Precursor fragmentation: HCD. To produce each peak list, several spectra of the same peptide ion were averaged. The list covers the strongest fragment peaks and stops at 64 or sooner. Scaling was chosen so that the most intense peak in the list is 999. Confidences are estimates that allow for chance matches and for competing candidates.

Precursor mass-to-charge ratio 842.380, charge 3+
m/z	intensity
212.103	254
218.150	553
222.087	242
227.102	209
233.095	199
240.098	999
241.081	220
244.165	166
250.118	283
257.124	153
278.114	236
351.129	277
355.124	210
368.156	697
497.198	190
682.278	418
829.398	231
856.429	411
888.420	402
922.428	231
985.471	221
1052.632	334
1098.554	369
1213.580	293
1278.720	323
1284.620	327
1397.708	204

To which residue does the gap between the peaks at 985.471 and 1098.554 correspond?
The spacing of 113.083 matches leucine or isoleucine (L/I), whose residue mass is 113.084.

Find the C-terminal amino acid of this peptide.
Residue: lysine (K).

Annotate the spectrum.
y2 +AK 218.150
y7 856.429
y8 +E 985.471
y9 +L 1098.554
y10 +D 1213.580
y11 +A 1284.620
y12 +L 1397.708
y14^2 +ME 829.398
y16^2 +GE 922.428
b2 +Q[-17.0265]Q 240.098
b3 +Q 368.156
b4 +E 497.198
b6 +NA 682.278
b2-18 222.087
b3-17 351.129
a2 212.103
int. QQ 257.124

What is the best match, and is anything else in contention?
Q[-17.0265]QQENAGEMELADLEGFYRDAK
Confidence in the match: confident, 99%
Other possibilities: nothing close

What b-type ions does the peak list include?
b2, b3, b4 and b6.

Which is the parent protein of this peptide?
Arginine--tRNA ligase (argS, P11875), residues 176 to 197.

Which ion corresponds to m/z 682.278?
m/z 682.278 is assigned as b6, that is, the first 6 residues (QQQENA), charge 1+.

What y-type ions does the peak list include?
y2, y7, y8, y9, y10, y11, y12, y14 and y16.